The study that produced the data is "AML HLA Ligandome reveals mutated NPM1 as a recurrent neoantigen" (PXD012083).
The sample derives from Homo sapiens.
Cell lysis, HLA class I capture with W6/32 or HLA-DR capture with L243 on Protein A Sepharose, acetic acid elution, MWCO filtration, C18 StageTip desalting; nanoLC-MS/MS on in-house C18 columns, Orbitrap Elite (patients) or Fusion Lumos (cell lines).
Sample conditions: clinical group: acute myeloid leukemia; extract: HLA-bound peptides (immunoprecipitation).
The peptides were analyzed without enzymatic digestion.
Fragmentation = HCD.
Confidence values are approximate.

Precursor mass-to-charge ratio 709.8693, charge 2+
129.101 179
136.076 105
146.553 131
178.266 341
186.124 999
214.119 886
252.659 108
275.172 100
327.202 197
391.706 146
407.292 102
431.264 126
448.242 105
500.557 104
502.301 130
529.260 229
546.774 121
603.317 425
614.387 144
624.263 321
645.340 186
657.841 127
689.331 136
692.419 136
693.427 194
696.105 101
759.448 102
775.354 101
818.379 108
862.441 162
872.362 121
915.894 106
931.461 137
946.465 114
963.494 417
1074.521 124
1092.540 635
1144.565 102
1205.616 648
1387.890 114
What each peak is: 275.172 -> y2, 431.264 -> y4, 502.301 -> y5, 759.448 -> y7, 862.441 -> y8, 963.494 -> y9, 1092.540 -> y10, 546.774 -> y10++, 1205.616 -> y11, 603.317 -> y11++, 214.119 -> b2, 327.202 -> b3, 1144.565 -> b11, 129.101 -> y1-H2O, 946.465 -> y9-NH3, 1074.521 -> y10-H2O, 186.124 -> a2
Call: NVIETCKEAGVQK
Probability correct: 0.99
Formula: C59H103N17O21S
Precursor error: +0.4 ppm
Explained intensity: 62%
Backbone bonds with an ion: 8 of 12
Protein's organism: Homo sapiens
Observed mass: 1417.724 Da
Residues the ladder does not order: N1-V2, K7-E8, G10-V11, Q12-K13